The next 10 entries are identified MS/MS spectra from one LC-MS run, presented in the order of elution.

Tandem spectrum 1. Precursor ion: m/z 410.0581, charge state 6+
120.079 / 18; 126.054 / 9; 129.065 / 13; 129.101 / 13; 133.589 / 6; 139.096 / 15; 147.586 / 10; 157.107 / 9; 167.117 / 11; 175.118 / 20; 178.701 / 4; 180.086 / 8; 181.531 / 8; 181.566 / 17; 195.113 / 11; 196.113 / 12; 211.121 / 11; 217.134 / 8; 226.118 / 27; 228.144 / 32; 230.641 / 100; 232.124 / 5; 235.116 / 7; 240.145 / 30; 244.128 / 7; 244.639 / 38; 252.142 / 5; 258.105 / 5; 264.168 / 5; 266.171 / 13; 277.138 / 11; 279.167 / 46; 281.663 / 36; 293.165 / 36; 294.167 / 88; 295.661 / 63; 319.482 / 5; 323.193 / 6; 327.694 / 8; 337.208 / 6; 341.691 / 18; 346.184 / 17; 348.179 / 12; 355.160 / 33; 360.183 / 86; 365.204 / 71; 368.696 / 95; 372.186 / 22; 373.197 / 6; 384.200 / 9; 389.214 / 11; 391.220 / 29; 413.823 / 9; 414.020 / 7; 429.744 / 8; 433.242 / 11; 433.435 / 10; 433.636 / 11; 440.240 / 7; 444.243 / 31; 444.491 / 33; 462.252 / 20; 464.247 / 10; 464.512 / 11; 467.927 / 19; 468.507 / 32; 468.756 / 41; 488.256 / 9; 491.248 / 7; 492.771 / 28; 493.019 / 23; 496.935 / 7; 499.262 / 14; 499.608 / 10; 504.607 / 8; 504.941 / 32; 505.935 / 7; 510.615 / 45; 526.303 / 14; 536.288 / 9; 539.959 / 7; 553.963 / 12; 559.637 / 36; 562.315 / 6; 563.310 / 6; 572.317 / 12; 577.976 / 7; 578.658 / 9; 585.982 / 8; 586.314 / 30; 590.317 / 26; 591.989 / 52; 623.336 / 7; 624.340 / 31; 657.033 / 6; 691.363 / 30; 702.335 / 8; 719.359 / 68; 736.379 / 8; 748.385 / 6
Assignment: RHPPPPPFQNQQRPPRRGHR
Confidence: 0.90
Modifications: none; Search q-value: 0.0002; Order taken from the database: R1-H2, N10-H19
Fragment assignments: 294.167 [b2] | 591.989 [y14+++] | 510.615 [y12+++] | 244.639 [b4++] | 559.637 [y13+++] | 293.165 [b5++] | 624.340 [y15+++] | 391.220 [b3] | 175.118 [y1] | 467.927 [y11+++] | 341.691 [b6++] | 120.079 [imm F] | 266.171 [a2] | 196.113 [b3++] | 277.138 [b2-NH3] | 147.586 [b2++] | 536.288 [int. PPPPF] | 157.107 [y1-H2O] | 429.744 [y7-NH3++]

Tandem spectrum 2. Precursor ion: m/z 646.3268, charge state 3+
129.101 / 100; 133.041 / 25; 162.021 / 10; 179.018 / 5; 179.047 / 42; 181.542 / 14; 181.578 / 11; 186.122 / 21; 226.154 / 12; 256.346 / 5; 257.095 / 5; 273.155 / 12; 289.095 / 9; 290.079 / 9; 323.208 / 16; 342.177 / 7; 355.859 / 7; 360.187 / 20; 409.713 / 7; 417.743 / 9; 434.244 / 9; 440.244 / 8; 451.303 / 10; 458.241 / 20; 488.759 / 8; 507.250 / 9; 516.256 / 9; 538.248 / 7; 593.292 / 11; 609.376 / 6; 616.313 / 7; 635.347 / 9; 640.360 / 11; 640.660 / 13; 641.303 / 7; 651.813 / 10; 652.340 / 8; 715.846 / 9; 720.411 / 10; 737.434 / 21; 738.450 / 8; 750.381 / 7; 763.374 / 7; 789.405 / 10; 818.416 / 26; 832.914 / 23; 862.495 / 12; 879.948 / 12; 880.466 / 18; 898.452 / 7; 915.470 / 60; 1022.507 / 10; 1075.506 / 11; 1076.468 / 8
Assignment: SGKSFKAGVC[+57.0215]PPKKSAQC[+57.0215]
Confidence: 0.90
Modifications: carbamidomethylation on C10 and carbamidomethylation on C18; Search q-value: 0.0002; Order taken from the database: S1-K3, A7-V9, P12-Q17
Fragment assignments: 915.470 [y8] | 179.047 [y1] | 818.416 [y7] | 133.041 [imm C(cam)] | 832.914 [y15++] | 186.122 [int. GK] | 360.187 [b4] | 458.241 [y8++] | 323.208 [int. PPK] | 640.660 [p-NH3+++] | 226.154 [int. PK] | 273.155 [b3] | 862.495 [b9] | 1075.506 [y9] | 651.813 [y12++] | 789.405 [y14++] | 451.303 [int. PPKK] | 1022.507 [b10] | 635.347 [b6] | 289.095 [y2-H2O] | 290.079 [y2-NH3] | 507.250 [b5] | 409.713 [y7++] | 898.452 [y8-NH3] | 538.248 [y9++] | 342.177 [b4-H2O]

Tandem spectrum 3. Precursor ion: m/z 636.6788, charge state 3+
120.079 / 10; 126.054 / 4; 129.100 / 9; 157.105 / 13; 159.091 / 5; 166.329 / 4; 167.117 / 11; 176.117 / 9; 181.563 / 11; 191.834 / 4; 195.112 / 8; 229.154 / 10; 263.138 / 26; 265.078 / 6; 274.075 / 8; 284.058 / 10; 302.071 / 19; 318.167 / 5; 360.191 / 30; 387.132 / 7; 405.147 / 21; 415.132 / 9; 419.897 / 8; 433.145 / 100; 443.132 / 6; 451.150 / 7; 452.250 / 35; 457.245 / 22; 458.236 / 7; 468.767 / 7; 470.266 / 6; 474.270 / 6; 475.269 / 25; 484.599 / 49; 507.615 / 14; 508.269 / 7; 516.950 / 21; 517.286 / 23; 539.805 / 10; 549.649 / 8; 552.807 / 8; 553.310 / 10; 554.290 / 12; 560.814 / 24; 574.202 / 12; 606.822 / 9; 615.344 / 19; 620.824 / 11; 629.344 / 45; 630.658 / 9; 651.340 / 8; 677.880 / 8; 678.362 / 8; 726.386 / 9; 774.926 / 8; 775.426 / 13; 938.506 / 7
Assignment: RPPKPGGHHRHPPPPPF
Confidence: 0.90
Modifications: none; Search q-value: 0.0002; Order taken from the database: R1-R10, P16-F17
Fragment assignments: 629.344 [b11++] | 360.191 [y3] | 263.138 [y2] | 560.814 [b10++] | 457.245 [y4] | 775.426 [b14++ iso1] | 554.290 [y5] | 620.824 [b11-NH3++] | 120.079 [imm F] | 726.386 [b13++] | 774.926 [b14++] | 677.880 [b12++] | 651.340 [y6]

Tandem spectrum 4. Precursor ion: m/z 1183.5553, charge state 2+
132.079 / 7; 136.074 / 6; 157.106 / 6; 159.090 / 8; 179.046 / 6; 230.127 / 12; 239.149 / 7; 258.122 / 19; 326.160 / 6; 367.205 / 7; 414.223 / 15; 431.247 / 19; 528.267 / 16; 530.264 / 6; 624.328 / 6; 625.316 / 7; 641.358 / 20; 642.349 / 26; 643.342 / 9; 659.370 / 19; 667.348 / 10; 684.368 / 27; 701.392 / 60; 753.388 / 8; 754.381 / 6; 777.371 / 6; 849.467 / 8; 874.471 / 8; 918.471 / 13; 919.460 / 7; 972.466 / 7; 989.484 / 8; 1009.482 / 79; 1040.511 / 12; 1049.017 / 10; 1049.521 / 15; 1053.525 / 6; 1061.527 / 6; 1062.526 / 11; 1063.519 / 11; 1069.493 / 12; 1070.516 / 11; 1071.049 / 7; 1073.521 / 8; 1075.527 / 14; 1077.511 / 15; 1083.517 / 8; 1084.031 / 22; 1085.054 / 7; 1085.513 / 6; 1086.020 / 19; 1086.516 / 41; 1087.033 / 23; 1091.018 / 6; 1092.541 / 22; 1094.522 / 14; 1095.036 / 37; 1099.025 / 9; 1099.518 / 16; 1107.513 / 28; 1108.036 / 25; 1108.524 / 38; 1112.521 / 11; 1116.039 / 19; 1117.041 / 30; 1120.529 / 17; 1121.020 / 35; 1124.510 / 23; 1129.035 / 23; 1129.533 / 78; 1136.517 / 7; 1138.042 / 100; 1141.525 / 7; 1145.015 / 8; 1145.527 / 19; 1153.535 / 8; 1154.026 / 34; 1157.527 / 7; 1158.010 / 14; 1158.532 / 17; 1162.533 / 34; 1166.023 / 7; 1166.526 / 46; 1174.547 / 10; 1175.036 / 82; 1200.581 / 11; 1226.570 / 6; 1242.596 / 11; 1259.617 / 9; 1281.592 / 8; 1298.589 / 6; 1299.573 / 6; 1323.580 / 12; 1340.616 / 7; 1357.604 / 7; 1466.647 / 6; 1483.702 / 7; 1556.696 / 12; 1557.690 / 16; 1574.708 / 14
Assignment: AWRNRC[+57.0215]QNRDVRQYVQGC[+57.0215]
Confidence: 0.99
Modifications: carbamidomethylation on C6 and carbamidomethylation on C18; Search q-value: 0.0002; Order taken from the database: A1-W2, C6-Q7, V11-G17
Fragment assignments: 1175.036 [p-NH3++] | 1009.482 [y8] | 1086.516 [b8] | 684.368 [b5] | 1124.510 [y9] | 258.122 [b2] | 1086.020 [b17-NH3++] | 528.267 [b4] | 414.223 [b3] | 1094.522 [b17++] | 230.127 [a2] | 1242.596 [b9] | 1174.547 [p-H2O++] | 667.348 [b5-NH3] | 159.090 [imm W] | 972.466 [b7] | 1357.604 [b10] | 1340.616 [b10-NH3] | 179.046 [y1] | 136.074 [imm Y] | 1085.513 [b17-H2O++]

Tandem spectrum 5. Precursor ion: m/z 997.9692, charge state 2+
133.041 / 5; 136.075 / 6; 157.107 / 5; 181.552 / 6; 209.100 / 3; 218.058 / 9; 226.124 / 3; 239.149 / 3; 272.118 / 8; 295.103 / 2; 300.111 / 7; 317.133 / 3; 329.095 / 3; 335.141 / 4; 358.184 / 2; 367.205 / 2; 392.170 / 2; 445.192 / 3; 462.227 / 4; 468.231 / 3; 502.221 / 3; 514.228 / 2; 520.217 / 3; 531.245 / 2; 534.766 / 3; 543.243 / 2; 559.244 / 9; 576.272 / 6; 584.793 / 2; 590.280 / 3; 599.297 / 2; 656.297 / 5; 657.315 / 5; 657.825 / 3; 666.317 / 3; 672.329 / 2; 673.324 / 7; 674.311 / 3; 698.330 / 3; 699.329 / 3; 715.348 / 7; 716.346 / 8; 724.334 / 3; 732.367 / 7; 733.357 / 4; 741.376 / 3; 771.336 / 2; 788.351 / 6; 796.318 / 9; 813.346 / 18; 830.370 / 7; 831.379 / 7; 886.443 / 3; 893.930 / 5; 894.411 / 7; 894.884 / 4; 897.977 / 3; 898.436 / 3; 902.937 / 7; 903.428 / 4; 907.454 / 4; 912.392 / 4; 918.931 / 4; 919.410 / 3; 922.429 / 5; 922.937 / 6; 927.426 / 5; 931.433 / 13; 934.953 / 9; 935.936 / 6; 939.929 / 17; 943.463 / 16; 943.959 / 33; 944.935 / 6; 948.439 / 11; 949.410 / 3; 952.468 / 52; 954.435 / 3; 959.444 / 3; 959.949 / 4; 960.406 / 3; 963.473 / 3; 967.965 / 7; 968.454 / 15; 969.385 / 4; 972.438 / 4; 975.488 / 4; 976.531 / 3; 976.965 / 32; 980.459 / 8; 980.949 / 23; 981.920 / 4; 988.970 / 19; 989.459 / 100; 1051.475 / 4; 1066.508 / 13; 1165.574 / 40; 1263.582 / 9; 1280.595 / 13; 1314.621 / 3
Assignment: RC[+57.0215]QNRDVRQYVQGC[+57.0215]GV
Confidence: 0.99
Modifications: carbamidomethylation on C2 and carbamidomethylation on C14; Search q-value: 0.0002; Order taken from the database: R1-C2, R8-V11, Q12-G13, C14-V16
Fragment assignments: 989.459 [p-NH3++] | 1165.574 [y10] | 988.970 [p-H2O++] | 813.346 [b6-NH3] | 1066.508 [y9] | 1280.595 [y11] | 559.244 [b4] | 1263.582 [y11-NH3] | 715.348 [b5] | 831.379 [y14-NH3++] | 830.370 [b6] | 300.111 [b2-NH3] | 136.075 [imm Y] | 133.041 [imm C(cam)] | 335.141 [y3] | 912.392 [b7-NH3] | 445.192 [b3] | 520.217 [y5] | 534.766 [b8-NH3++] | 317.133 [b2] | 531.245 [a4]

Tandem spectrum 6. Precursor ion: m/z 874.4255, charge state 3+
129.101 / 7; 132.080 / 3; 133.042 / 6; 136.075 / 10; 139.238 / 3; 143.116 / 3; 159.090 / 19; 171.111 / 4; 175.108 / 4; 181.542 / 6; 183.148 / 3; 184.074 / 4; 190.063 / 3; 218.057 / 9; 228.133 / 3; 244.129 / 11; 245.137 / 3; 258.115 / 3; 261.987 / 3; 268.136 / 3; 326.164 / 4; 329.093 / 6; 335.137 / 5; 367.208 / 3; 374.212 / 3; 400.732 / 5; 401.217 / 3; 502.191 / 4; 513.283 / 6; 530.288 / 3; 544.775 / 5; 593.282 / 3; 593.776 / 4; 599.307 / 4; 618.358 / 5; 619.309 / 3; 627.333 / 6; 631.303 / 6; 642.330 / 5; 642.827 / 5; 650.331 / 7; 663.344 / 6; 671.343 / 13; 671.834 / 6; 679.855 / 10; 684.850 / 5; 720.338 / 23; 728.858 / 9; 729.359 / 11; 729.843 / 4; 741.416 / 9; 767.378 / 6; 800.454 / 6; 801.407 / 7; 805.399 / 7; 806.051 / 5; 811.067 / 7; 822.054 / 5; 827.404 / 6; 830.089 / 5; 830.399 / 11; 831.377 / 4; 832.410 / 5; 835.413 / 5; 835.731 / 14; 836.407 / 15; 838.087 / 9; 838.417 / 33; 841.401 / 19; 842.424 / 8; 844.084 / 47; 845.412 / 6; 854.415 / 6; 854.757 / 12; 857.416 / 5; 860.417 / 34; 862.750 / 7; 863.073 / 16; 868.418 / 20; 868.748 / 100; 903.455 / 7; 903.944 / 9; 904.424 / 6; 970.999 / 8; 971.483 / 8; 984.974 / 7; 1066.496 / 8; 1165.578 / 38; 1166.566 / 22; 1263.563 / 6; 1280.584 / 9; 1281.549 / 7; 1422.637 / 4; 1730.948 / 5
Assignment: VAWRNRC[+57.0215]QNRDVRQYVQGC[+57.0215]GV
Confidence: 0.90
Modifications: carbamidomethylation on C7 and carbamidomethylation on C19; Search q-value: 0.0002; Order taken from the database: W3-R4, R6-N9, R13-G18, G20-V21
Fragment assignments: 868.748 [p-NH3+++] | 1165.578 [y10] | 720.338 [b11-NH3++] | 868.418 [p-H2O+++] | 159.090 [imm W] | 841.401 [y20+++] | 671.343 [b10++] | 729.359 [b11++ iso1] | 136.075 [imm Y] | 1280.584 [y11] | 728.858 [b11++] | 1066.496 [y9] | 627.333 [b5] | 133.042 [imm C(cam)] | 513.283 [b4] | 1263.563 [y11-NH3] | 767.378 [y13-NH3++] | 335.137 [y3] | 831.377 [y14-NH3++] | 175.108 [y2] | 171.111 [b2] | 593.282 [b9++] | 143.116 [a2]

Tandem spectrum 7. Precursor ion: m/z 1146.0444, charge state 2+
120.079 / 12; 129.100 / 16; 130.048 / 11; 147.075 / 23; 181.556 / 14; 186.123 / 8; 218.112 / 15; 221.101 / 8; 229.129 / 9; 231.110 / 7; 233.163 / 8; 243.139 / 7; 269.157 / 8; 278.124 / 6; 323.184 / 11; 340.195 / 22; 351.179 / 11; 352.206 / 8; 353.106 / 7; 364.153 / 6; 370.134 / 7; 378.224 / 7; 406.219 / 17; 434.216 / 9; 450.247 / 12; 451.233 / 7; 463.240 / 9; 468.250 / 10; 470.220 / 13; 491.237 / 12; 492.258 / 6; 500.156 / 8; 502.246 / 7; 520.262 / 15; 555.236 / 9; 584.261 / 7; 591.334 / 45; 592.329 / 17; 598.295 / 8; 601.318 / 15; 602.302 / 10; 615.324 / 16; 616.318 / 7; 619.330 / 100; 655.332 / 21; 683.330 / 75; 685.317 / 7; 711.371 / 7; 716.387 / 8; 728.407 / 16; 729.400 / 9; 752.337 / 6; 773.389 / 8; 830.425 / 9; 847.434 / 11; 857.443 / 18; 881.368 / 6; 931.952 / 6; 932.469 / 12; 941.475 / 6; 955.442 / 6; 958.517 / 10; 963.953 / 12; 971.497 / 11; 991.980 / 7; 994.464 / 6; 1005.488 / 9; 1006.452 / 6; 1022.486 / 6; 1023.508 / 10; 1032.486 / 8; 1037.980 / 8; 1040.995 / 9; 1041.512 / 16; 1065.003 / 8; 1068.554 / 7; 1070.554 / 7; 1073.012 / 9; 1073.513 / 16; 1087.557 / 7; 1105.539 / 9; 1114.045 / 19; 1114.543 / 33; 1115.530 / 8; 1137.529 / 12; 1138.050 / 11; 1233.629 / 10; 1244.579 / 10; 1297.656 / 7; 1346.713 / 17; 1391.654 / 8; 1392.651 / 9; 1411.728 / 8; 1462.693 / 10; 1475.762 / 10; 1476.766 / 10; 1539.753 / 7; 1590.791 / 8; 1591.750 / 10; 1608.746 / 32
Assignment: KGM[+15.9949]HGGVPGGKQFIENGSEFAQ
Confidence: 0.90
Modifications: oxidation on M3; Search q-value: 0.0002; Order taken from the database: K1-G2, M3-H4, P8-F13, N16-E19
Fragment assignments: 619.330 [b7-CH4SO] | 683.330 [b7] | 1114.543 [p-CH4SO++ iso1] | 1608.746 [y15] | 147.075 [y1] | 340.195 [int. PGGK] | 655.332 [a7] | 1114.045 [p-CH4SO++] | 406.219 [b4-CH4SO] | 1073.513 [b21++ iso1] | 615.324 [int. PGGKQF] | 520.262 [b6-CH4SO] | 218.112 [y2] | 470.220 [b4] | 963.953 [b19++] | 1137.529 [p-NH3++] | 120.079 [imm F] | 130.048 [y1-NH3] | 351.179 [int. HGGV] | 958.517 [b11-CH4SO] | 1591.750 [y15-NH3] | 1073.012 [b21++] | 1005.488 [b11-NH3] | 830.425 [b10-CH4SO] | 463.240 [b5-CH4SO] | 186.123 [b2] | 716.387 [b8-CH4SO] | 584.261 [b6] | 1297.656 [b13] | 1539.753 [b15] | 955.442 [b19-NH3++] | 994.464 [y9] | 881.368 [y8]

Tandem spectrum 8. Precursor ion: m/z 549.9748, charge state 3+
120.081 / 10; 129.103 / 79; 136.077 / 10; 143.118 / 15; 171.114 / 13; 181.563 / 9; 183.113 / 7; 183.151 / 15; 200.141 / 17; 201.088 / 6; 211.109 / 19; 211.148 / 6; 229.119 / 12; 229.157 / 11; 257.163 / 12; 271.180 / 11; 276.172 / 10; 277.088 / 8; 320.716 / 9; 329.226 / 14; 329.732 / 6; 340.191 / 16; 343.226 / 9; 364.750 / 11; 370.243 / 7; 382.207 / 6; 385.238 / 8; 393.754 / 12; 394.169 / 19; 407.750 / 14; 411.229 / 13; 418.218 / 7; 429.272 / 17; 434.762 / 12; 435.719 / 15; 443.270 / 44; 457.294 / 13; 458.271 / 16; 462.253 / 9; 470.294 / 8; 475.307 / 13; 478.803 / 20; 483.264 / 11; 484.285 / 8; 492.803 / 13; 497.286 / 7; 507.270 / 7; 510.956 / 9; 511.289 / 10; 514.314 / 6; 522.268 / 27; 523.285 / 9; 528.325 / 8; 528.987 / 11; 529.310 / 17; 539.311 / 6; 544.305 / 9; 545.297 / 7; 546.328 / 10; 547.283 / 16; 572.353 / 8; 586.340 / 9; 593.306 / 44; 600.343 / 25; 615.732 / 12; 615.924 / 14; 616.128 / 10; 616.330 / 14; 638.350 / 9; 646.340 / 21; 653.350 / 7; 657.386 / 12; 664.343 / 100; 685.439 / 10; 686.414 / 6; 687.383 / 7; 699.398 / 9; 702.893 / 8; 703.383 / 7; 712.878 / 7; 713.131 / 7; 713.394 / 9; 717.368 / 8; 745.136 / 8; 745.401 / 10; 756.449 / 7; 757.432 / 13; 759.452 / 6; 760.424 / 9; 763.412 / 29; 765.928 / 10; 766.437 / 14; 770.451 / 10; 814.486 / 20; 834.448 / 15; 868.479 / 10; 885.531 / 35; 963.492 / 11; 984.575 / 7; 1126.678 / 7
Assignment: KFKAPLEAVAAKM[+15.9949]EV
Confidence: 0.99
Modifications: oxidation on M13; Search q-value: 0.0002; Order taken from the database: K3-A4, M13-E14
Fragment assignments: 664.343 [y6] | 593.306 [y5] | 443.270 [b8++] | 885.531 [b8] | 763.412 [y7] | 522.268 [y4] | 600.343 [y6-CH4SO] | 646.340 [y6-H2O] | 814.486 [b7] | 394.169 [y3] | 200.141 [int. KA] | 340.191 [int. PLE] | 834.448 [y8] | 183.151 [int. PL-CO] | 143.118 [int. AV-CO] | 407.750 [b7++] | 766.437 [b14++ iso1] | 411.229 [int. APLE] | 492.803 [b9++] | 171.114 [int. AV] | 457.294 [b4-H2O] | 475.307 [b4] | 229.119 [y2-H2O] | 434.762 [b8-NH3++] | 271.180 [int. AAK] | 963.492 [y9] | 276.172 [b2] | 745.401 [y7-H2O] | 765.928 [b14++] | 685.439 [b6] | 770.451 [y8-CH4SO] | 120.081 [imm F] | 343.226 [b6++] | 760.424 [y14++] | 544.305 [p-NH3+++] | 277.088 [int. M[+15.9949]E] | 484.285 [b9-NH3++] | 528.325 [b10++] | 572.353 [b5] | 1126.678 [b11] | 418.218 [int. AAKM[+15.9949]] | 211.148 [int. PL] | 201.088 [int. EA] | 382.207 [y7++]

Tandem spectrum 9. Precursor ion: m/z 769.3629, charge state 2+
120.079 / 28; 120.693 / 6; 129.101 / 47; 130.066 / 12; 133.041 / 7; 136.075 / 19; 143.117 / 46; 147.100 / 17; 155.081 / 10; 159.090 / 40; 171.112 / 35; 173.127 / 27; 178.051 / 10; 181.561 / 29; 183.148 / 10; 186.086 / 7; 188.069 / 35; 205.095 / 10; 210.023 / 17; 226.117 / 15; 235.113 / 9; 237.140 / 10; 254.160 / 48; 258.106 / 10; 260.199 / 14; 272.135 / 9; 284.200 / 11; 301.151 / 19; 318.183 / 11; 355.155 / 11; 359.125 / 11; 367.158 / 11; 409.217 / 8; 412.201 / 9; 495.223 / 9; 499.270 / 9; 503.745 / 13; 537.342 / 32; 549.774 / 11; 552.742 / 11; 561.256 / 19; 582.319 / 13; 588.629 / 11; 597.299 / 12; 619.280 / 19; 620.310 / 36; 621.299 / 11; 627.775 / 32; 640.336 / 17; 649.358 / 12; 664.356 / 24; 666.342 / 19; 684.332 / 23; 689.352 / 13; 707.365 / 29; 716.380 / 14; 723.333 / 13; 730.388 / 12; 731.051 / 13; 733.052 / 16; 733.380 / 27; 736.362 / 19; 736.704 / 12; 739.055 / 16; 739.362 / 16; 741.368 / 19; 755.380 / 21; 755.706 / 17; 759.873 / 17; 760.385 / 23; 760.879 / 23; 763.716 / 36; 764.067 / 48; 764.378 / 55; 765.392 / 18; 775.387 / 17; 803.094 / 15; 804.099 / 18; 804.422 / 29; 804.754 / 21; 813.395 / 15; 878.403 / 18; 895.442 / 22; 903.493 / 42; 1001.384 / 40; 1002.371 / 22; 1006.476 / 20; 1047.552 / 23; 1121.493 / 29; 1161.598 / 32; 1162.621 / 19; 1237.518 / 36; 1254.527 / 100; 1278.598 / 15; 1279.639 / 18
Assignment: GLLPRPPGDSGNQDD
Confidence: 0.90
Modifications: none; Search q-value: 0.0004; Order taken from the database: G1-L2, P4-R5, P6-D9, S10-G11, Q13-D15
Fragment assignments: 1254.527 [y12] | 143.117 [a2] | 903.493 [b9] | 1001.384 [y10] | 1237.518 [y12-NH3] | 620.310 [int. PRPPGD] | 171.112 [b2] | 627.775 [y12++] | 1161.598 [b12] | 537.342 [b5] | 1047.552 [b11] | 359.125 [y3-H2O] | 284.200 [b3] | 367.158 [int. PPGD]

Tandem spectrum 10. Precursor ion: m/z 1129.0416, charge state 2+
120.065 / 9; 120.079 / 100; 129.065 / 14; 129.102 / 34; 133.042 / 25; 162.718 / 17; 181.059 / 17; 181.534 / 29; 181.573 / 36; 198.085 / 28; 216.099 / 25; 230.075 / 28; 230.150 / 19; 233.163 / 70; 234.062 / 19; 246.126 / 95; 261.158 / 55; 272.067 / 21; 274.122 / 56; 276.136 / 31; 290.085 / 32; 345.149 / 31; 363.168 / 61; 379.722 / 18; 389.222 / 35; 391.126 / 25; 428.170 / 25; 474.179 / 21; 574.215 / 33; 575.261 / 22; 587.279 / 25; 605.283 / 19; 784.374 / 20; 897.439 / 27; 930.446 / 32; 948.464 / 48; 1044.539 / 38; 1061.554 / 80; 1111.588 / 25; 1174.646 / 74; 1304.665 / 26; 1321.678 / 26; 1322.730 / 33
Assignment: LFQSETKNLLFNDNTEC[+57.0215]LA
Confidence: 0.90
Modifications: carbamidomethylation on C17; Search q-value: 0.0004; Order taken from the database: L1-F2, S4-E5, T6-N8, F11-E16, C17-A19
Fragment assignments: 120.079 [imm F] | 246.126 [int. C[+57.0215]L-CO] | 1061.554 [b9] | 1174.646 [b10] | 233.163 [a2] | 363.168 [y3] | 274.122 [int. C[+57.0215]L] | 261.158 [b2] | 948.464 [b8] | 1044.539 [b9-NH3] | 389.222 [b3] | 930.446 [b8-H2O] | 198.085 [int. QS-H2O] | 230.075 [int. ND] | 1304.665 [b11-NH3] | 216.099 [int. QS] | 133.042 [imm C(cam)] | 587.279 [b5-H2O] | 391.126 [int. TEC[+57.0215]] | 575.261 [y5-H2O] | 230.150 [int. TK] | 605.283 [b5]

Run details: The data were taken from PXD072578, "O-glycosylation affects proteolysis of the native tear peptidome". Derived from Homo sapiens. Conditions of this sample: material: tear fluid; extract: endogenous peptides (10 kDa filtrate). There was no protease digestion in this experiment. Fragment spectra were generated by HCD and measured on Orbitrap Eclipse.